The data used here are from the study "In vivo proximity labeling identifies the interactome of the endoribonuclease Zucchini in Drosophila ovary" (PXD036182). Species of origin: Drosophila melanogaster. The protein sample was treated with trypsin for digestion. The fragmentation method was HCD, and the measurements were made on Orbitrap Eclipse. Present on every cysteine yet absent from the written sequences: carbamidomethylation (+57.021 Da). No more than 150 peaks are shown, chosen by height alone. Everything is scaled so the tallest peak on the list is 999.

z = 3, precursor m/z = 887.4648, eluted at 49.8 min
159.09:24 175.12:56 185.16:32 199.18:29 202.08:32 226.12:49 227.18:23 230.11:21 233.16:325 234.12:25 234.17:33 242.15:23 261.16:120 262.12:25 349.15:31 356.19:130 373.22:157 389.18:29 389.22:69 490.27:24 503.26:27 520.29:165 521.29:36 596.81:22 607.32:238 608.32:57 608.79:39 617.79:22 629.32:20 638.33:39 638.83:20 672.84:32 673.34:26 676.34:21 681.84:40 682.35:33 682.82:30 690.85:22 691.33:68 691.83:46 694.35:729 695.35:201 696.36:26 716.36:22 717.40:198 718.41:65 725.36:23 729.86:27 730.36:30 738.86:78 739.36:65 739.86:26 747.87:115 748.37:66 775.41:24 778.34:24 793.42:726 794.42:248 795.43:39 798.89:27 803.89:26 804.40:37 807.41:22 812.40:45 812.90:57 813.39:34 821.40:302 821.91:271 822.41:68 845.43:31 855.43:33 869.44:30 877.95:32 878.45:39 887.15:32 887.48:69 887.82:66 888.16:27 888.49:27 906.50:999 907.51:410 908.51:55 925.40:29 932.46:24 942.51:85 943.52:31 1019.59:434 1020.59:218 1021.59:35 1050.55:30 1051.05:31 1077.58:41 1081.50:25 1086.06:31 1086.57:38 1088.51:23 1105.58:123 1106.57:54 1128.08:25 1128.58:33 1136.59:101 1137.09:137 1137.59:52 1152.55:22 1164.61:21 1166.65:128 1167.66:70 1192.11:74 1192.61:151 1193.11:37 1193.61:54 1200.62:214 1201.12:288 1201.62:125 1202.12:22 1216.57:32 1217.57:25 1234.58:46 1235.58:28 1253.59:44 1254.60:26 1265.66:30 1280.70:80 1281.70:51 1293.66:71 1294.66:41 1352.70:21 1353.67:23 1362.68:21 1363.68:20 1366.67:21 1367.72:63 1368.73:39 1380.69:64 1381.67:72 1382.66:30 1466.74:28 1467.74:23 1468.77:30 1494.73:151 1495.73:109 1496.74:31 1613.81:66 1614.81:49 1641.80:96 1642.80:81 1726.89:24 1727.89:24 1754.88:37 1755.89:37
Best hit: FIQTARPQYSTSNFILVSSFPTR
Probability: 99%
Modifications: none | Share of listed intensity explained: 88% | Cleavages seen: 19 of 22 | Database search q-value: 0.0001 | From protein: GH01724p (p47, Q7K3Z3) | Protein's organism: Drosophila melanogaster | Observed mass: 2659.373 Da | Order not fixed by the main ion series: F1-I2, P7-Q8, P21-T22
Explained peaks: y8 = 906.50 | y6 = 694.35 | y7 = 793.42 | y9 = 1019.59 | y8 isotope = 907.51 | a2 = 233.16 | b14++ = 821.40 | y21++ isotope = 1201.12 | b14++ isotope = 821.91 | y7 isotope = 794.42 | y5 = 607.32 | y9 isotope = 1020.59 | y21++ = 1200.62 | y6 isotope = 695.35 | b6 = 717.40 | y4 = 520.29 | y3 = 373.22 | b10 = 1192.61 | b13 = 1494.73 | y20++ isotope = 1137.09 | y3-NH3 = 356.19 | y10 = 1166.65 | y21++ 2nd isotope = 1201.62 | b9 = 1105.58 | b2 = 261.16 | b13++ = 747.87 | b13 isotope = 1495.73 | y20++ = 1136.59 | b14 = 1641.80 | b8 = 942.51 | b14 isotope = 1642.80 | y11 = 1280.70 | b13-H2O++ = 738.86 | y21-NH3++ = 1192.11 | b11 = 1293.66 | y10 isotope = 1167.66 | b3 = 389.22 | b14++ 2nd isotope = 822.41 | b13++ isotope = 748.37 | a14 = 1613.81 | b6 isotope = 718.41 | b13-H2O++ isotope = 739.36 | b12 = 1380.69 | y12 = 1367.72 | b14-NH3++ = 812.90 | y5 isotope = 608.32 | y1 = 175.12 | y8 2nd isotope = 908.51 | b10 isotope = 1193.61 | y20++ 2nd isotope = 1137.59 | y11 isotope = 1281.70 | a14 isotope = 1614.81 | PQ internal = 226.12 | b14-H2O++ = 812.40 | b11 isotope = 1294.66 | a9 = 1077.58 | b12-H2O++ = 681.84 | b11-H2O++ = 638.33 | y7 2nd isotope = 795.43 | b15++ isotope = 878.45 | y12 isotope = 1368.73 | y19++ isotope = 1086.57 | b15 isotope = 1755.89 | b15 = 1754.88 | y4 isotope = 521.29 | y9 2nd isotope = 1021.59 | b14-NH3++ isotope = 813.39 | a2 isotope = 234.17 | b12-H2O++ isotope = 682.35 | y20-NH3++ isotope = 1128.58 | b15++ = 877.95 | SN internal = 202.08 | b8 isotope = 943.52 | y18++ isotope = 1051.05 | SNF internal = 349.15 | y19++ = 1086.06 | b13 2nd isotope = 1496.74 | y18++ = 1050.55 | a11 = 1265.66 | b15-NH3++ = 869.44 | y13 = 1468.77 | IL-CO internal = 199.18 | PQY internal = 389.18 | a13 = 1466.74 | y4-NH3 = 503.26 | b13-H2O++ 2nd isotope = 739.86 | y6 2nd isotope = 696.36 | y20-NH3++ = 1128.08 | NF internal = 262.12 | NF-CO internal = 234.12 | y7-H2O = 775.41 | b4 = 490.27 | a15 isotope = 1727.89 | a15 = 1726.89 | IL internal = 227.18 | IQ internal = 242.15 | a13 isotope = 1467.74 | y21++ 3rd isotope = 1202.12 | b10++ = 596.81 | b12++ = 690.85 | a12 = 1352.70 | QT internal = 230.11 | y6-H2O = 676.34 | b12-H2O = 1362.68 | a10 = 1164.61 | b11-H2O++ isotope = 638.83 | b12-H2O isotope = 1363.68